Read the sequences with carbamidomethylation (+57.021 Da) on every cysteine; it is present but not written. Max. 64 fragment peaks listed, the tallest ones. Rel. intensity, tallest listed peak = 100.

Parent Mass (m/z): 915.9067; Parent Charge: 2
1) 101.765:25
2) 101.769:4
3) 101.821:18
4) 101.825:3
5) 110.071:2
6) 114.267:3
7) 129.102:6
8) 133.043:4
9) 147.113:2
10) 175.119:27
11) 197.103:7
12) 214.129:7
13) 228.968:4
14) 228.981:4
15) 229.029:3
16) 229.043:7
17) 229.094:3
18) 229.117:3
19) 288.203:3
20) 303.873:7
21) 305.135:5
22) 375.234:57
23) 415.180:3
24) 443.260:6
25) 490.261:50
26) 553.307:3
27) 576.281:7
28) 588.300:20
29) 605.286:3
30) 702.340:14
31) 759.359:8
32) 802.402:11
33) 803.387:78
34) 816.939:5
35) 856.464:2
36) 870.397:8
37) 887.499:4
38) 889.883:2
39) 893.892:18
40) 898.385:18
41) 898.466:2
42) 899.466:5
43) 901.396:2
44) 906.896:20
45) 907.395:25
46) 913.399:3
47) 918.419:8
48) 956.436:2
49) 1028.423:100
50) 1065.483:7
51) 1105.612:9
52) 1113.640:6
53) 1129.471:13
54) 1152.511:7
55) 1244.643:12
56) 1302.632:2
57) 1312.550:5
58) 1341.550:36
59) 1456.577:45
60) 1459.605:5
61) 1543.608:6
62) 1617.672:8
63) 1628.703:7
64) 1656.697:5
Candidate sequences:
1) GRGTFCSFDTPDDSIR [99%]
Theoretical neutral mass: 1829.8003 Da
Share of listed intensity explained: 69%
Protein's organism: Homo sapiens
Ions assigned:
1) 101.765:25 unknown
2) 101.769:4 unknown
3) 101.821:18 unknown
4) 101.825:3 unknown
5) 110.071:2 unknown
6) 114.267:3 unknown
7) 129.102:6 unknown
8) 133.043:4 imm. C(cam)
9) 147.113:2 unknown
10) 175.119:27 y1
11) 197.103:7 b2-NH3
12) 214.129:7 b2
13) 228.968:4 unknown
14) 228.981:4 unknown
15) 229.029:3 unknown
16) 229.043:7 unknown
17) 229.094:3 unknown
18) 229.117:3 unknown
19) 288.203:3 y2
20) 303.873:7 unknown
21) 305.135:5 unknown
22) 375.234:57 y3
23) 415.180:3 unknown
24) 443.260:6 unknown
25) 490.261:50 y4
26) 553.307:3 unknown
27) 576.281:7 unknown
28) 588.300:20 unknown
29) 605.286:3 y5
30) 702.340:14 y6
31) 759.359:8 unknown
32) 802.402:11 unknown
33) 803.387:78 y7
34) 816.939:5 unknown
35) 856.464:2 unknown
36) 870.397:8 unknown
37) 887.499:4 unknown
38) 889.883:2 unknown
39) 893.892:18 unknown
40) 898.385:18 unknown
41) 898.466:2 unknown
42) 899.466:5 unknown
43) 901.396:2 y8-NH3
44) 906.896:20 precursor-H2O 2+
45) 907.395:25 precursor-NH3 2+
46) 913.399:3 b8
47) 918.419:8 y8
48) 956.436:2 unknown
49) 1028.423:100 b9
50) 1065.483:7 y9
51) 1105.612:9 unknown
52) 1113.640:6 unknown
53) 1129.471:13 b10
54) 1152.511:7 y10
55) 1244.643:12 unknown
56) 1302.632:2 unknown
57) 1312.550:5 y11
58) 1341.550:36 b12
59) 1456.577:45 b13
60) 1459.605:5 y12
61) 1543.608:6 b14
62) 1617.672:8 y14
63) 1628.703:7 a15
64) 1656.697:5 b15

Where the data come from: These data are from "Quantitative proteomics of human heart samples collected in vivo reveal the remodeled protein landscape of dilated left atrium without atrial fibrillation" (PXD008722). Sample origin: Homo sapiens. Conditions of this sample: material: right atrium biopsy; clinical group: mitral valve regurgitation; fraction: 2. Protease for the digest: trypsin. MS2 spectra: HCD, acquired on Q Exactive.